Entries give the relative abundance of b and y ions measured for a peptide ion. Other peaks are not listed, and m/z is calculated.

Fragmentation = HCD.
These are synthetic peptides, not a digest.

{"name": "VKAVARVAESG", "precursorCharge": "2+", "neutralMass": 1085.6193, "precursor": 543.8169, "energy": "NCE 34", "mz_values": [163.071, 228.171, 299.208, 462.785, 494.283, 506.301, 618.321, 625.414, 689.358, 788.426, 795.520, 859.463, 924.562, 987.558], "intensity_values": [6, 14, 7, 3, 25, 2, 3, 1, 16, 22, 2, 100, 3, 3], "assignment": ["y2", "b2", "b3", "b9++", "y10++", "b10++", "y6", "b6", "y7", "y8", "b8", "y9", "b9", "y10"]}

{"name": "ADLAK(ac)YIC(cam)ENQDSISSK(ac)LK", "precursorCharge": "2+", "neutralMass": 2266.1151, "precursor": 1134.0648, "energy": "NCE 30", "mz_values": [147.113, 260.197, 300.155, 371.193, 430.302, 517.334, 541.298, 604.366, 704.361, 717.451, 804.483, 817.445, 919.509, 977.476, 1047.568, 1106.519, 1161.611, 1290.654, 1450.684, 1563.768, 1726.832], "intensity_values": [12, 18, 53, 40, 24, 31, 75, 92, 61, 11, 42, 16, 29, 5, 17, 4, 37, 38, 100, 56, 44], "assignment": ["y1", "y2", "b3", "b4", "y3", "y4", "b5", "y5", "b6", "y6", "y7", "b7", "y8", "b8", "y9", "b9", "y10", "y11", "y12", "y13", "y14"]}

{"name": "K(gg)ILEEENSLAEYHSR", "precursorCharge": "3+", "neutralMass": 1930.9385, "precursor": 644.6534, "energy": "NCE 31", "mz_values": [175.119, 200.109, 262.151, 281.640, 346.162, 356.229, 381.680, 399.210, 428.724, 438.222, 469.313, 481.738, 485.746, 529.262, 538.760, 562.273, 585.804, 598.356, 603.281, 621.322, 667.802, 691.316, 727.398, 732.323, 762.353, 788.866, 845.408, 856.441, 875.437, 962.469, 970.484, 1057.516, 1076.512, 1205.555, 1334.597], "intensity_values": [5, 3, 12, 5, 3, 16, 14, 17, 1, 6, 10, 5, 4, 14, 5, 33, 2, 7, 4, 1, 9, 43, 8, 12, 100, 33, 5, 13, 19, 14, 6, 15, 8, 2, 2], "assignment": ["y1", "y3++", "y2", "y4++", "y5++", "b2", "y6++", "y3", "b6++", "y7++", "b3", "y8++", "b7++", "b8++", "y9++", "y4", "b9++", "b4", "y10++", "b10++", "y11++", "y5", "b5", "y12++", "y6", "y13++", "y14++", "b6", "y7", "y8", "b7", "b8", "y9", "y10", "y11"]}

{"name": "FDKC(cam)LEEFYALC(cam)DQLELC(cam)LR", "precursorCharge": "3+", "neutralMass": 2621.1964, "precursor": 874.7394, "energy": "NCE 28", "mz_values": [175.119, 263.103, 288.203, 391.198, 448.234, 461.702, 535.237, 551.228, 561.318, 603.784, 616.768, 652.287, 660.326, 664.312, 690.360, 708.829, 777.376, 793.355, 803.444, 910.387, 922.398, 931.503, 966.929, 1046.530, 1069.466, 1206.561, 1232.529, 1303.566, 1319.645, 1390.682, 1416.650], "intensity_values": [21, 2, 15, 2, 49, 2, 8, 8, 64, 23, 11, 19, 16, 10, 100, 2, 6, 19, 69, 3, 24, 35, 3, 70, 28, 95, 20, 32, 27, 17, 13], "assignment": ["y1", "b2", "y2", "b3", "y3", "b7++", "b8++", "b4", "y4", "y9++", "b9++", "b10++", "y10++", "b5", "y5", "b11++", "y12++", "b6", "y6", "b14++", "b7", "y7", "b15++", "y8", "b8", "y9", "b9", "b10", "y10", "y11", "b11"]}

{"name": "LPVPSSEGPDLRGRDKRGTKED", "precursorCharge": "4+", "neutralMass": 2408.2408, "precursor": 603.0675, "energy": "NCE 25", "mz_values": [211.144, 310.213, 477.599, 526.274, 567.299, 700.686, 733.709, 766.060], "intensity_values": [16, 12, 19, 6, 3, 100, 16, 9], "assignment": ["b2", "b3", "y12+++", "b15+++", "y15+++", "y19+++", "y20+++", "y21+++"]}

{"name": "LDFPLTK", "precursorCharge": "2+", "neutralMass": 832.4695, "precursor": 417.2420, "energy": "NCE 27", "mz_values": [147.113, 229.118, 229.652, 248.160, 303.186, 361.245, 376.187, 458.297, 473.239, 605.366, 720.393], "intensity_values": [6, 43, 2, 24, 8, 8, 2, 74, 3, 99, 100], "assignment": ["y1", "b2", "y4++", "y2", "y5++", "y3", "b3", "y4", "b4", "y5", "y6"]}

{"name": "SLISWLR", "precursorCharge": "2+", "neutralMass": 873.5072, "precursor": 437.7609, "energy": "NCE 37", "mz_values": [175.119, 201.123, 288.203, 474.282, 561.314, 674.398, 787.482], "intensity_values": [39, 35, 8, 17, 100, 90, 1], "assignment": ["y1", "b2", "y2", "y3", "y4", "y5", "y6"]}

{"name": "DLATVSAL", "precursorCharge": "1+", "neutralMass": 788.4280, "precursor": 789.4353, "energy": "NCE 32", "mz_values": [132.102, 203.139, 229.118, 290.171, 300.155, 389.239, 401.203, 490.287, 500.271, 587.304], "intensity_values": [2, 11, 100, 16, 75, 7, 66, 5, 9, 7], "assignment": ["y1", "y2", "b2", "y3", "b3", "y4", "b4", "y5", "b5", "b6"]}

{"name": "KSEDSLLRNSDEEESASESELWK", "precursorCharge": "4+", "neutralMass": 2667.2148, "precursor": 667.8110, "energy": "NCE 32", "mz_values": [147.113, 173.092, 216.134, 333.192, 439.716, 446.276, 460.204, 465.256, 547.236, 565.794, 575.319, 623.307, 660.320, 662.351, 687.828, 752.350, 773.404, 791.393, 816.871, 818.370, 860.387, 878.425, 895.906, 949.463, 1036.495, 1111.980, 1165.537], "intensity_values": [25, 4, 6, 35, 6, 16, 11, 5, 8, 5, 13, 56, 8, 60, 83, 100, 13, 33, 66, 6, 36, 99, 14, 25, 27, 4, 4], "assignment": ["y1", "b3++", "b2", "y2", "y7++", "y3", "b4", "b8++", "b5", "b10++", "y4", "b11++", "b6", "y5", "b12++", "b13++", "b7", "y6", "b14++", "y21+++", "b15++", "y7", "b16++", "y8", "y9", "b20++", "y10"]}

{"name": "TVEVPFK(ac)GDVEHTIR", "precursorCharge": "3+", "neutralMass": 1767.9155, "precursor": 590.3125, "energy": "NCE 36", "mz_values": [175.119, 201.123, 330.166, 389.251, 526.310, 548.791, 622.325, 655.352, 670.852, 754.421, 869.448, 926.469, 1096.575, 1243.643, 1340.696], "intensity_values": [20, 100, 35, 7, 25, 28, 32, 20, 89, 35, 17, 98, 55, 23, 15], "assignment": ["y1", "b2", "b3", "y3", "y4", "y9++", "y10++", "y5", "y11++", "y6", "y7", "y8", "y9", "y10", "y11"]}

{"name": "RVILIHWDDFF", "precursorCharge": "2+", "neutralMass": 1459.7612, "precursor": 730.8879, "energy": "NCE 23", "mz_values": [313.155, 366.748, 369.261, 459.787, 482.345, 517.301, 574.814, 595.429, 648.348, 729.288, 732.488, 866.347, 918.567, 979.431, 1148.621], "intensity_values": [5, 6, 5, 12, 7, 17, 67, 29, 100, 13, 24, 24, 4, 3, 3], "assignment": ["y2", "b6++", "b3", "b7++", "b4", "b8++", "b9++", "b5", "b10++", "y5", "b6", "y6", "b7", "y7", "b9"]}

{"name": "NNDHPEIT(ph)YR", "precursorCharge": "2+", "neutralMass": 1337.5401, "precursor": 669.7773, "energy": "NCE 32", "mz_values": [175.119, 229.093, 338.182, 344.120, 481.179, 498.221, 707.274, 820.358, 858.376], "intensity_values": [36, 28, 62, 34, 100, 7, 16, 12, 28], "assignment": ["y1", "b2", "y2", "b3", "b4", "y7++", "b6", "b7", "y6"]}